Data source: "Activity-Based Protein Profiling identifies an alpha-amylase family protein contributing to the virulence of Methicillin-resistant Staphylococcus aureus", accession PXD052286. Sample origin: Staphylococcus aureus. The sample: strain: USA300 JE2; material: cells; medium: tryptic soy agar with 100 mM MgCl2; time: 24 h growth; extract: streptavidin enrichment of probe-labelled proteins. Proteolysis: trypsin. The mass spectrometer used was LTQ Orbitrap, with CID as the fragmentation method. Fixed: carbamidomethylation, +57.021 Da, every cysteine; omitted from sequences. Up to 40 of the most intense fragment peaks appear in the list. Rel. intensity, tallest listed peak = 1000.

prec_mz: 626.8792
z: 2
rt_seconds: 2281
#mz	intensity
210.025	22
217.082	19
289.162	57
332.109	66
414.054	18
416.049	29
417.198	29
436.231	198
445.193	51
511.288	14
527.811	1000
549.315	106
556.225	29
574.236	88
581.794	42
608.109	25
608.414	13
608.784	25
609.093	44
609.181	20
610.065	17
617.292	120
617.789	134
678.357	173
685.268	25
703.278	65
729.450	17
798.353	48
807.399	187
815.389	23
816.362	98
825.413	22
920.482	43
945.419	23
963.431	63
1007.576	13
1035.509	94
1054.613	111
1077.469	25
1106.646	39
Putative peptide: VVPEVIEQIVK, 90%
Modified residues: none
Theoretical neutral mass: 1251.7438 Da
Matched intensity: 36%
Cleavages seen: 4 of 10
Protein match: Phosphoribosylformylglycinamidine cyclo-ligase (purM, P67721)
Position in protein: 111-121
Species: Staphylococcus aureus
Residues whose order the peaks leave open: P3-V5, I6-I9
Peak identities:
- y9^2, 527.811
- y6, 729.450
- b9, 1007.576
- y9, 1054.613
- b10, 1106.646